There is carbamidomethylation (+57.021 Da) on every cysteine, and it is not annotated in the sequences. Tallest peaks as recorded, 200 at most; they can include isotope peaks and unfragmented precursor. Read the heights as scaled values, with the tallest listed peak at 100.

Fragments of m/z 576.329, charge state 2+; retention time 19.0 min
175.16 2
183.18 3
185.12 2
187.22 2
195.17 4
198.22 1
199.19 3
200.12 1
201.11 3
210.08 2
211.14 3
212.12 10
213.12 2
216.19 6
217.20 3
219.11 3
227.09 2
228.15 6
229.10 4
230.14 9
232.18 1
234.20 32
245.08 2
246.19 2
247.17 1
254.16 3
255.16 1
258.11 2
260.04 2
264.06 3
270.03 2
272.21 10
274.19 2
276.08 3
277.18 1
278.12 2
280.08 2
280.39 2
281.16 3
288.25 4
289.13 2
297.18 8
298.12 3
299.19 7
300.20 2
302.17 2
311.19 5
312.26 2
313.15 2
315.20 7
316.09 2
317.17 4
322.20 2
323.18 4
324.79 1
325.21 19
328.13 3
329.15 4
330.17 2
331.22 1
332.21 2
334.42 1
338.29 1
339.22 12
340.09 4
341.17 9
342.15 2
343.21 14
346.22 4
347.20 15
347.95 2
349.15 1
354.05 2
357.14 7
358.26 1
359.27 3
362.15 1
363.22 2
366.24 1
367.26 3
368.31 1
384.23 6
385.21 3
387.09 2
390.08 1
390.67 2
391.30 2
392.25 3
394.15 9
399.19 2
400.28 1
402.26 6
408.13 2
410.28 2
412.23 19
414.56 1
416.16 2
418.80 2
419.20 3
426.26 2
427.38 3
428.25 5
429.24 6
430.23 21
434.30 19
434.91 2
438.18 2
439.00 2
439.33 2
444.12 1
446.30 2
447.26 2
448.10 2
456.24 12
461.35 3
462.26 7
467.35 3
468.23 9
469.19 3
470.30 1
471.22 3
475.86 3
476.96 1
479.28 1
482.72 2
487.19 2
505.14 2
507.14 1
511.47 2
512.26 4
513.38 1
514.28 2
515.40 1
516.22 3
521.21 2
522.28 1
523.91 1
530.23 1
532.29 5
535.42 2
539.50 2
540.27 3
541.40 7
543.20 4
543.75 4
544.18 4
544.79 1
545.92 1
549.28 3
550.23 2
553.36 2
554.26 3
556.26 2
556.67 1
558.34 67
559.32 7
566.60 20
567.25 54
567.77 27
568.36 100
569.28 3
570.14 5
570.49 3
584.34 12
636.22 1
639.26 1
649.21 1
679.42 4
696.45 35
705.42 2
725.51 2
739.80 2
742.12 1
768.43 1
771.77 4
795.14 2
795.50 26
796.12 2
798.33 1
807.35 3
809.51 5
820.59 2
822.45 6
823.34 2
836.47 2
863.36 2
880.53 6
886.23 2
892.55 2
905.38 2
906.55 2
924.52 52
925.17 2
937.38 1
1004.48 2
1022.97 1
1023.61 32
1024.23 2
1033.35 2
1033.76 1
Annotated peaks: y2 (272.21), y3 (343.21), y5 (471.22), y6 (568.36), y7 (696.45), y8 (795.50), y9 (924.52), y10 (1023.61), b2 (228.15), b4 (456.24), b5 (584.34), b6 2+ (341.17), b8 (809.51), b9 (880.53), y2-H2O (254.16), y3-H2O (325.21), y7-NH3 (679.42), b2-NH3 (211.14), b3-H2O (339.22), parent-H2O 2+ (567.25), y6 iso1 (569.28)
Proposed peptides:
1. KVEVQPGAAPR	99%
Backbone bonds with an ion: 8 of 10; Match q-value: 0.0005; Source protein: Uncharacterized protein (AB1Y20_009519, A0AB34K4G8); Protein's organism: Prymnesium parvum; Precursor neutral mass: 1150.643 Da; Stretches of unproven order: G7-A8, P10-R11

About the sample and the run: The analysed material came from Prymnesium parvum. Sample details: strain: 12B1; material: lyophilized cell pellet; extract: tryptic peptides (urea/SDS lysate). The protein sample was treated with trypsin for digestion. The spectra come from Orbitrap Fusion, and fragmentation was by CID. Fragment tolerance: 0.5 m/z.